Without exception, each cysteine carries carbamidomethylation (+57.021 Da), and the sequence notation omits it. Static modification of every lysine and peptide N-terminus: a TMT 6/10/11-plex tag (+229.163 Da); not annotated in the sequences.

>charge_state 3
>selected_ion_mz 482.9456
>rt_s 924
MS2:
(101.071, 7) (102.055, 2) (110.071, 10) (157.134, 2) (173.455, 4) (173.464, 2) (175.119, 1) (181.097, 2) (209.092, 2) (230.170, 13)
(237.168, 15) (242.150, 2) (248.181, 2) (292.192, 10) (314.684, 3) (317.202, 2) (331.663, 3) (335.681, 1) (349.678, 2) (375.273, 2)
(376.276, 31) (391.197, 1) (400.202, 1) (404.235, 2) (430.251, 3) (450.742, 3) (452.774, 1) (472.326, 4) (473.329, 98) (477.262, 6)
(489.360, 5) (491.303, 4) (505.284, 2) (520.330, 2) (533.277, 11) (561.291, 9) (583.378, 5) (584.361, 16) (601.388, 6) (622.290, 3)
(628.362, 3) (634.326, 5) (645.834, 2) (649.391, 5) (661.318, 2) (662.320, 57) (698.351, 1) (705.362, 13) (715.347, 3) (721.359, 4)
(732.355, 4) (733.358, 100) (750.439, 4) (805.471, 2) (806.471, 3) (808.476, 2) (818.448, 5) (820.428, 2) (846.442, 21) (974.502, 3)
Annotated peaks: {"376.276": "y1 +K", "473.329": "y2 +P", "237.168": "y2^2", "601.388": "y3 +Q", "317.202": "b1 +S", "404.235": "b2 +S", "533.277": "b3 +E", "662.320": "b4 +E", "733.358": "b5 +A", "846.442": "b6 +I", "974.502": "b7 +Q", "583.378": "y3-H2O", "584.361": "y3-NH3", "715.347": "b5-H2O", "505.284": "a3", "634.326": "a4", "705.362": "a5", "818.448": "a6", "242.150": "internal-IQ", "101.071": "Imm-Q", "102.055": "Imm-E", "230.170": "cleaved tag"}
Top candidate: SSEEAIQPK (confidence 99%)
PTMs: only the fixed ones
Bonds covered: 8 of 8
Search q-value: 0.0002
Taxon: Homo sapiens
Neutral mass: 1445.815 Da
Stretches of unproven order: none
Looks chimeric with: CMTVVHDK, 3+, precursor 483.27. Ions: y2 491.303, b3 622.290, y3 628.362, b4 721.359, b5 820.428

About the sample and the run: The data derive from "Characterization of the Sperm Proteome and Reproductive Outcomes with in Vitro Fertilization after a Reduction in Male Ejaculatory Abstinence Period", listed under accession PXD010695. In terms of species, the sample is from Homo sapiens. Recorded for this sample: material: sperm from semen; clinical group: normal. Proteolysis was carried out with trypsin. Spectra from Orbitrap Fusion, fragmentation method HCD.